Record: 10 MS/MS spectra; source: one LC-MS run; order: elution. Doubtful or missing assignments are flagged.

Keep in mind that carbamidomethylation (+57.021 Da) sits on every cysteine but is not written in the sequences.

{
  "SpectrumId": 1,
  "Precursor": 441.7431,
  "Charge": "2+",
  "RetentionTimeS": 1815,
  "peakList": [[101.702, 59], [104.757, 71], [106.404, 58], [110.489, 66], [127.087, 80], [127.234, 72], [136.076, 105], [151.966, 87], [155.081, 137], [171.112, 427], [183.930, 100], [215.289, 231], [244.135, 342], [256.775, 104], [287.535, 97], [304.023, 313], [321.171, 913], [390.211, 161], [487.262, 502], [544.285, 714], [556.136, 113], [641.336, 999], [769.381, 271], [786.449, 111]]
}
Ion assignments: 769.381 [y6]
Interpretation: LTQVEHR, very low; or LQTVEHR, very low
Two adjacent residues could be the other way round.
Precursor neutral mass: 881.472 Da

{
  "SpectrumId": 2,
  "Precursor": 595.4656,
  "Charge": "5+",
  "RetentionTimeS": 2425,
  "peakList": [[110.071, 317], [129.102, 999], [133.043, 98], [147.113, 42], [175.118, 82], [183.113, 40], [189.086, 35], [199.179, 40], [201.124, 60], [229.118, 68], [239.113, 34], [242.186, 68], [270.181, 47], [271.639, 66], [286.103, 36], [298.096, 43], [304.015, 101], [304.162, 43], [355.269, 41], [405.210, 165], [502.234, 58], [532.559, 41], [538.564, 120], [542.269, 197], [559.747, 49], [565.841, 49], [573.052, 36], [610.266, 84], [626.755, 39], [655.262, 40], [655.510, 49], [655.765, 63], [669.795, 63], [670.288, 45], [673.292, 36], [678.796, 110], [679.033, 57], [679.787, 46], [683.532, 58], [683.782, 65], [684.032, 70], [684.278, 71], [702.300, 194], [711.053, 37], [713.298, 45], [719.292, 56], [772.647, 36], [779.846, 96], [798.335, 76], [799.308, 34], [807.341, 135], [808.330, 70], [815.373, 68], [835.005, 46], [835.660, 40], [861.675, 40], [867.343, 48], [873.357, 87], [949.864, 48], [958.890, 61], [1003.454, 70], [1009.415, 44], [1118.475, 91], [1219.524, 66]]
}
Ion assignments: -
Interpretation: not identified
Precursor neutral mass: 2972.292 Da

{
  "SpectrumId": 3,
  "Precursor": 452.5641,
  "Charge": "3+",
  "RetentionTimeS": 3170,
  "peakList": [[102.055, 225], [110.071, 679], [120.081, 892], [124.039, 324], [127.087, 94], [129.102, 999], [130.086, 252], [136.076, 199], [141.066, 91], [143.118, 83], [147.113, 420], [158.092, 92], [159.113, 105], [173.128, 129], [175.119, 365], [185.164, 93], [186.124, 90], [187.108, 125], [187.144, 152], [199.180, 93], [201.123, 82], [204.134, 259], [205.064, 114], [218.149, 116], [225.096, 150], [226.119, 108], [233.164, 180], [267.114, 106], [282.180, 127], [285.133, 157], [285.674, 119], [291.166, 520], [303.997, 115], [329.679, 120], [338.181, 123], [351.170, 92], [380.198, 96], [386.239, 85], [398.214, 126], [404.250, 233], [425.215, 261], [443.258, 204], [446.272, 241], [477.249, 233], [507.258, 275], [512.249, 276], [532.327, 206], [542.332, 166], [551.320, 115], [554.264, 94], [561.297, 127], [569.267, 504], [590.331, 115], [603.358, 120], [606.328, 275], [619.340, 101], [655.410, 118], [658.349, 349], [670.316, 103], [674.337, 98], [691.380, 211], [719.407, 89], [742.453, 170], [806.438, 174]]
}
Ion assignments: -
Interpretation: none found
Precursor neutral mass: 1354.670 Da

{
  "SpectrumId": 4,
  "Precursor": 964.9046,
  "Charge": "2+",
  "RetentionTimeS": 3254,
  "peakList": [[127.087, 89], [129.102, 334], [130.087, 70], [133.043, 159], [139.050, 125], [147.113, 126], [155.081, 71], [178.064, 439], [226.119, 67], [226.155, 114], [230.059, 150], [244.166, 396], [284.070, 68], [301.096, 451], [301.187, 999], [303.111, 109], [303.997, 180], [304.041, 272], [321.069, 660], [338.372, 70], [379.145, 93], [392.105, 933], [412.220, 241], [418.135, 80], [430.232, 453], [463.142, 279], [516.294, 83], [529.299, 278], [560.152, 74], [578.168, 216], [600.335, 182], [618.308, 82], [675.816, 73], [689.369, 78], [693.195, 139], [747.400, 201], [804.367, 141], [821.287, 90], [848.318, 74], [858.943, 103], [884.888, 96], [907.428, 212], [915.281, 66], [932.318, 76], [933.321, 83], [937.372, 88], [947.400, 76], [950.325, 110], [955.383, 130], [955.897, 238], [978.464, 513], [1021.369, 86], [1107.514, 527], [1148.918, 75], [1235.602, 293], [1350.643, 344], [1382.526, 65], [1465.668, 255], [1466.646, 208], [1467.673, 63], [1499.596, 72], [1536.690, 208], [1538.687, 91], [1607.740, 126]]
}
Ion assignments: -
Interpretation: not identified
Precursor neutral mass: 1927.795 Da

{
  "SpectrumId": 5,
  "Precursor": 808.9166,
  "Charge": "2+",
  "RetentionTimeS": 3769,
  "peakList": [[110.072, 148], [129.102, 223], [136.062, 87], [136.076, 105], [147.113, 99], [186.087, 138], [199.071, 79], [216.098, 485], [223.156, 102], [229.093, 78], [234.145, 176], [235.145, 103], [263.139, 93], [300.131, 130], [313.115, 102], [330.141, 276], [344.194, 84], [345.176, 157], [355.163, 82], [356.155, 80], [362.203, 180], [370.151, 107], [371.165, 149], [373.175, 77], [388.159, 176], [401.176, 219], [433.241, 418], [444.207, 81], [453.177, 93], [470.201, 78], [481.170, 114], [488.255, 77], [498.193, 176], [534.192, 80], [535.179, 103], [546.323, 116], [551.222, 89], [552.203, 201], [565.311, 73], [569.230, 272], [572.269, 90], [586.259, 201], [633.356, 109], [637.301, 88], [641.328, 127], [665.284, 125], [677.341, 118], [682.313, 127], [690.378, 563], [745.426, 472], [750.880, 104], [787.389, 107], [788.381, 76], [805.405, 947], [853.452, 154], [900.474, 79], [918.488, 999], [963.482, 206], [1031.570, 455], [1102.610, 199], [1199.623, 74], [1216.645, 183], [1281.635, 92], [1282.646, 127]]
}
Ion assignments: 147.113 [y1 +K] | 690.378 [y6] | 805.405 [y7 +D] | 918.488 [y8 +L] | 129.102 [y1-H2O] | 787.389 [y7-H2O] | 788.381 [y7-NH3] | 900.474 [y8-H2O] | 344.194 [internal TFL-H2O] | 362.203 [internal TFL] | 136.076 [Y immonium]
Interpretation: SYTFLSLDDMIAIK, low; or SYTFSLLDDMIAIK, very low
Two adjacent residues could be the other way round.
Precursor neutral mass: 1615.819 Da

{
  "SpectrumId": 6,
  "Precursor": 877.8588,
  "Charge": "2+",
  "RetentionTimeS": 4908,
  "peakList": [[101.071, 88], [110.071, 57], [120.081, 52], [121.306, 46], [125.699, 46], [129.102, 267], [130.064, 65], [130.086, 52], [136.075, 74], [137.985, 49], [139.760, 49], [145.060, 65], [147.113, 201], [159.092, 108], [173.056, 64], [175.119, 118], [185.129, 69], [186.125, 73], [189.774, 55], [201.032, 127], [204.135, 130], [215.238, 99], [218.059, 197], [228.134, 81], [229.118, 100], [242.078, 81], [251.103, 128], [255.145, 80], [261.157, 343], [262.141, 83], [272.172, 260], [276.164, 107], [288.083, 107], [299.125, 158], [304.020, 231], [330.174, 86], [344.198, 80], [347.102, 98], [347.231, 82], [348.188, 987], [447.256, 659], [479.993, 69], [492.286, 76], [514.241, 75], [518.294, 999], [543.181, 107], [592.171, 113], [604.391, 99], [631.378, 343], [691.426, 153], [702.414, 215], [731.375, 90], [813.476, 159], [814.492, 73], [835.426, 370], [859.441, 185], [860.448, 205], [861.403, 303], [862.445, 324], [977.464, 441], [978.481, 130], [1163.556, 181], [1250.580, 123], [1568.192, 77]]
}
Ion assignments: -
Interpretation: not identified
Precursor neutral mass: 1753.703 Da

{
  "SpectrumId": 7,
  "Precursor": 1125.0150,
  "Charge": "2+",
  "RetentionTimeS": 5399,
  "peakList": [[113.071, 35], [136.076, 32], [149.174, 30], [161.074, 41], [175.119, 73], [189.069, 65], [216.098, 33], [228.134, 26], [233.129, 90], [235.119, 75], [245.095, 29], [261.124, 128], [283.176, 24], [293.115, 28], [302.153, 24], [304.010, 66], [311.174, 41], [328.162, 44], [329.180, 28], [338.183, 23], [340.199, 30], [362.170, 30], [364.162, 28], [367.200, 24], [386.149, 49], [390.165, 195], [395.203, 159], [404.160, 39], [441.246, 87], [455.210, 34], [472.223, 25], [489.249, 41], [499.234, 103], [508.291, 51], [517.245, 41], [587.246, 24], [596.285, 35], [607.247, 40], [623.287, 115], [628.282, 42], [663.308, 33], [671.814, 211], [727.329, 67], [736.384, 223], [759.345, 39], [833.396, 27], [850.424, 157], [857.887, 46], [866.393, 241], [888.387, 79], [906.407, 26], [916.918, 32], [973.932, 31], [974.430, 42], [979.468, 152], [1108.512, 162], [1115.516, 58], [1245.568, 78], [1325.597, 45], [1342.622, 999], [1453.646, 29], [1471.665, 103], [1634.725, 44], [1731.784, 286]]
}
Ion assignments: -
Interpretation: unknown
Precursor neutral mass: 2248.015 Da

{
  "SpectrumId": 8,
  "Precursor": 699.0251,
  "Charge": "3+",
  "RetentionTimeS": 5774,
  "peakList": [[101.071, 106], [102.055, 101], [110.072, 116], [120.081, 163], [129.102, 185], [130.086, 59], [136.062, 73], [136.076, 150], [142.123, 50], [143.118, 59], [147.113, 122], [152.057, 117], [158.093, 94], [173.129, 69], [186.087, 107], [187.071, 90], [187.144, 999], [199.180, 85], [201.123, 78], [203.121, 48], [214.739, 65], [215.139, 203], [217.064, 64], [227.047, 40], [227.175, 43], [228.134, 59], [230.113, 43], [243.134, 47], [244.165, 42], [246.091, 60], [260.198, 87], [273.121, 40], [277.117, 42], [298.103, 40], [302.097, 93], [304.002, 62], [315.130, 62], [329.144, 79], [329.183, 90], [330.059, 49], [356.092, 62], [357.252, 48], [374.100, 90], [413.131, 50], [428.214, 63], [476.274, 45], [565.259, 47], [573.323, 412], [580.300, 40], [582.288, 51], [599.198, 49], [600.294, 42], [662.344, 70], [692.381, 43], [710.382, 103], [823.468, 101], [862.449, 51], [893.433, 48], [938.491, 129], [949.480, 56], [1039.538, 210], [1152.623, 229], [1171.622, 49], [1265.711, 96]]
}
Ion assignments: 147.113 [y1 +K] | 260.198 [y2 +L] | 476.274 [y4 +SE] | 573.323 [y5 +P] | 710.382 [y6 +H] | 823.468 [y7 +L] | 938.491 [y8 +D] | 1039.538 [y9 +T] | 1152.623 [y10 +L] | 1265.711 [y11 +I] | 215.139 [b2 +TI] | 329.183 [b3 +N] | 129.102 [y1-H2O] | 130.086 [y1-NH3] | 692.381 [y6-H2O] | 187.144 [a2] | 158.093 [internal NA-CO] | 186.087 [internal NA] | 187.071 [internal GE] | 199.180 [internal IL-CO] | 227.175 [internal IL] | 228.134 [internal IN] | 243.134 [internal EI] | 315.130 [internal NAE] | 428.214 [internal INAE] | 102.055 [E immonium] | 110.072 [H immonium]
Interpretation: TINAENGEILTDLHPSELK isolated at M+1, fairly high
Precursor neutral mass: 2094.053 Da (M+1 peak)
Residues the ladder does not order: T1-I2, A4-E8, S16-E17

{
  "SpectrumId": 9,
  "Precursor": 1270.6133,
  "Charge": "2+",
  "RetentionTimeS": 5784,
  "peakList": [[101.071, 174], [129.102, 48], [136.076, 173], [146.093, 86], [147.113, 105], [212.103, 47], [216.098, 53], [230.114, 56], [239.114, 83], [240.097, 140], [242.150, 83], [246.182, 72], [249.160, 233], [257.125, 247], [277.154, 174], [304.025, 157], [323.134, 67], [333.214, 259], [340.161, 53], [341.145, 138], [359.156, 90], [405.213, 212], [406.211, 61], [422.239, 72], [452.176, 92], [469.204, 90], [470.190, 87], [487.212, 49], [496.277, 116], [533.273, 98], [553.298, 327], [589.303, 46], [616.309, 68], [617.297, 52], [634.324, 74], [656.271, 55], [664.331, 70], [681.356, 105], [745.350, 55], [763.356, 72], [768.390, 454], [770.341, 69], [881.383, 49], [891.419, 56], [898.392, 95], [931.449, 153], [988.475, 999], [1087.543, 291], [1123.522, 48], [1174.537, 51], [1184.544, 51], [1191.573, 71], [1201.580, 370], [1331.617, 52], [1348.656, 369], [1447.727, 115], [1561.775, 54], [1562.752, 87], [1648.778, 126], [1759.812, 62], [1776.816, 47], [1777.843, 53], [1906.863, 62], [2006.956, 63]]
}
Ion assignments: -
Interpretation: no reliable match
Precursor neutral mass: 2539.212 Da

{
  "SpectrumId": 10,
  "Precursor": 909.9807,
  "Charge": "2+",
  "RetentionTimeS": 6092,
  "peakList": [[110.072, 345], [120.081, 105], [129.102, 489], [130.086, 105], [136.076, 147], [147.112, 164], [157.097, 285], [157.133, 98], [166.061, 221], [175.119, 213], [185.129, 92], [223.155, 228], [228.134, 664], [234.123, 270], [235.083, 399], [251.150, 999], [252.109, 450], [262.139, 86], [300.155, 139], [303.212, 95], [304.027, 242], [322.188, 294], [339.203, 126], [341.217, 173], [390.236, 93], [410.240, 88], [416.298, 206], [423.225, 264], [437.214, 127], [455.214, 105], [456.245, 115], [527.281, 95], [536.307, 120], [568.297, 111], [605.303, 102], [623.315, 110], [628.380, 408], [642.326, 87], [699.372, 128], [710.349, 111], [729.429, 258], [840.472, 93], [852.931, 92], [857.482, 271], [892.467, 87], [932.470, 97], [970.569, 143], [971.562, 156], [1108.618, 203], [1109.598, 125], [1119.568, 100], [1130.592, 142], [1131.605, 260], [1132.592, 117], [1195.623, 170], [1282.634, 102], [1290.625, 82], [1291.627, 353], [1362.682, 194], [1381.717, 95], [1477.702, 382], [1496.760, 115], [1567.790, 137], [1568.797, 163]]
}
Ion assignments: -
Interpretation: no peptide assigned
Precursor neutral mass: 1817.947 Da

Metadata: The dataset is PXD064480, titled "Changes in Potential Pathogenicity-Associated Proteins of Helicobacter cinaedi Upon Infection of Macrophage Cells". Source organism: Helicobacter cinaedi CCUG 18818 = ATCC BAA-847. Conditions of this sample: strain: ATCC BAA-847. Enzyme: trypsin. The experiment used Q Exactive HF as its mass spectrometer.